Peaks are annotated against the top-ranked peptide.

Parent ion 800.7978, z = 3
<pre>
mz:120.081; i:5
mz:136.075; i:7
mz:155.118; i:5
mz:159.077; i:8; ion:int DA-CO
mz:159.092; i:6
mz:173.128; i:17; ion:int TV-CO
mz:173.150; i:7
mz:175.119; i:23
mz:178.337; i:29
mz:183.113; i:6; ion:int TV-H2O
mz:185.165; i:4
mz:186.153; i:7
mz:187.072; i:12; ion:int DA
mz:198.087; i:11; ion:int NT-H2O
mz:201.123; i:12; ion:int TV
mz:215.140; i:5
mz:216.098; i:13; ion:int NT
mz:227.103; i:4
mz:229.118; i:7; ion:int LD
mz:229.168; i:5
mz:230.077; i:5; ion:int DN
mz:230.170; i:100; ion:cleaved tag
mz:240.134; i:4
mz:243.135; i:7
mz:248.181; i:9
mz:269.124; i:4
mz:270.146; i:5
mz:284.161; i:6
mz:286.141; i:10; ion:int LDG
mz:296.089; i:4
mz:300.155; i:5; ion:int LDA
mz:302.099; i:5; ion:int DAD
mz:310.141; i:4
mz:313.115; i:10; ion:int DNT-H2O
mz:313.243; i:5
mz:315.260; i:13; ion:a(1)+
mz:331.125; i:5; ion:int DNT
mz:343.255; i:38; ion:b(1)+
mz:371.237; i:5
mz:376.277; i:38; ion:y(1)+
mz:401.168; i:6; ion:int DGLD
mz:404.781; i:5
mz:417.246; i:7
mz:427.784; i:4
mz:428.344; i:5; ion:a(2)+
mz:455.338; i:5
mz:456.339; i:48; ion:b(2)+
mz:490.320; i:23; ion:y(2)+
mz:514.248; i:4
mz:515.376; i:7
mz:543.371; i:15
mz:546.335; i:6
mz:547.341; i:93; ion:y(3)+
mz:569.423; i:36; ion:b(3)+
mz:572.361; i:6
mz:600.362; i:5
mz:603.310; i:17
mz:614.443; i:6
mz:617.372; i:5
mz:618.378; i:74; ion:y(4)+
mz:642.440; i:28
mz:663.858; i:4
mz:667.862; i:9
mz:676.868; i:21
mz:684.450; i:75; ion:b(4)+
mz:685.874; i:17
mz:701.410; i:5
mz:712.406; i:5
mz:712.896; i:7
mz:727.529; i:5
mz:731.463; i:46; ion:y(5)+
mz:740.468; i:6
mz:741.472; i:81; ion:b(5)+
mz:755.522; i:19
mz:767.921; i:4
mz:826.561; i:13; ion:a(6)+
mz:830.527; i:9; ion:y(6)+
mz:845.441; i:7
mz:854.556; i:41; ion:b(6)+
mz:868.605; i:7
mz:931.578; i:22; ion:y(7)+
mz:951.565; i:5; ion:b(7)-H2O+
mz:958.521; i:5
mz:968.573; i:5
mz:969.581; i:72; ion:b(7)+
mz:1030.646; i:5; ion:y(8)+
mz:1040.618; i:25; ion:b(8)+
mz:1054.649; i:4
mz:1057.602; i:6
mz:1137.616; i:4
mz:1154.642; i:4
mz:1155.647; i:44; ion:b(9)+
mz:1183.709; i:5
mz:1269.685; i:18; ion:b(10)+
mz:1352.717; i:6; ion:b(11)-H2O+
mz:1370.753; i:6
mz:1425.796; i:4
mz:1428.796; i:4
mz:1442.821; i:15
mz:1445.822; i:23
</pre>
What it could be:
- (+229.16)-IILDGLDADNTVTVIAGNK(+229.16) (prob. 0.99)
Formula: C100[13C]8H184N24[15N]2O34
Protein: Myosin-binding protein C, slow-type (MYBPC1, Q00872)
Location: 524-542

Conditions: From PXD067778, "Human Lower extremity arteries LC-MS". Origin (species): Homo sapiens. The sample: material: lower extremity artery. The digest was prepared with trypsin. Instrument used: TripleTOF 5600. Fragmentation used: HCD.